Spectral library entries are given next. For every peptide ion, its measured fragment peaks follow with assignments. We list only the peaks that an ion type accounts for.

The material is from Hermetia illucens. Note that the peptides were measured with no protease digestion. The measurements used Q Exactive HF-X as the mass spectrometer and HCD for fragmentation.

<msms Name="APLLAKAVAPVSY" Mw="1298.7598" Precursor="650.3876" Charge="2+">
<mzs>136.076 141.102 169.097 182.081 268.167 269.112 282.182 284.160 324.228 355.200 395.266 465.238 466.302 536.274 665.439 764.506 835.544</mzs>
<intensities>80 31 57 100 16 53 29 14 13 11 19 10 13 10 20 19 19</intensities>
<ion>"immonium Y" "a2" "b2" "y1" "int(VAP)" "y2" "b3" "int(PVS)" "int(PLL)" "int(APVS)" "b4" "y4" "b5" "y5" "b7" "b8" "b9"</ion>
</msms>
Confidence: 99%

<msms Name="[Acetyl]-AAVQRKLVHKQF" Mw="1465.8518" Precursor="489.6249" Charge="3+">
<mzs>110.072 114.056 120.081 166.086 185.093 276.134 277.116 422.242 428.262 523.320 587.367 592.359 641.892 642.395 677.410</mzs>
<intensities>31 29 100 19 13 17 13 11 12 11 12 10 12 13 18</intensities>
<ion>"immonium H" "b1" "immonium F" "y1" "b2" "y2-H2O" "y2-NH3" "y3" "y10 3+" "b9 2+" "b10 2+" "y9 2+" "y10 2+" "b11-H2O 2+" "y11 2+"</ion>
</msms>
Confidence: 99%

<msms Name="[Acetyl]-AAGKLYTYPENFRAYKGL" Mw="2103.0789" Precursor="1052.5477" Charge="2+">
<mzs>185.092 186.124 242.114 257.161 317.219 352.194 405.250 455.299 465.282 483.293 618.362 646.357 707.418 729.393 854.490 892.460 958.494 968.529 996.030 1043.546 1044.046 1177.602 1194.629 1357.692 1458.739 1621.802 1734.889</mzs>
<intensities>12 52 12 27 7 5 9 6 31 53 8 13 4 8 5 6 5 10 6 6 9 6 100 43 56 66 39</intensities>
<ion>"b2" "int(GK)" "b3" "int(AGK)" "y3" "b4-H2O" "int(KLY)" "a5" "b5-H2O" "b5" "a6" "b6" "y6" "b7-H2O" "y7" "b8-H2O" "b16 2+" "y8" "y17 2+" "p-H2O 2+" "p-H2O 2+ 13C" "y10-NH3" "y10" "y11" "y12" "y13" "y14"</ion>
</msms>
Confidence: 99%

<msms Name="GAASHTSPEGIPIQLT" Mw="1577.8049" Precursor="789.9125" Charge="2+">
<mzs>110.072 120.066 215.140 233.150 284.123 339.203 343.198 361.209 424.197 452.290 504.741 525.242 553.265 571.345 594.260 612.275 673.836 838.367 895.390 980.486 990.458 1008.476 1218.600</mzs>
<intensities>23 14 5 6 5 100 17 10 10 20 5 13 5 28 14 18 4 4 21 23 15 88 8</intensities>
<ion>"immonium H" "y1" "y2-H2O" "y2" "int(PEG)" "int(PIQ)" "y3-H2O" "y3" "b5" "int(IPIQ)" "b11 2+" "b6" "b12 2+" "y5" "b7-H2O" "b7" "b14 2+" "b9" "b10" "a11" "b11-H2O" "b11" "b13"</ion>
</msms>
Confidence: 99%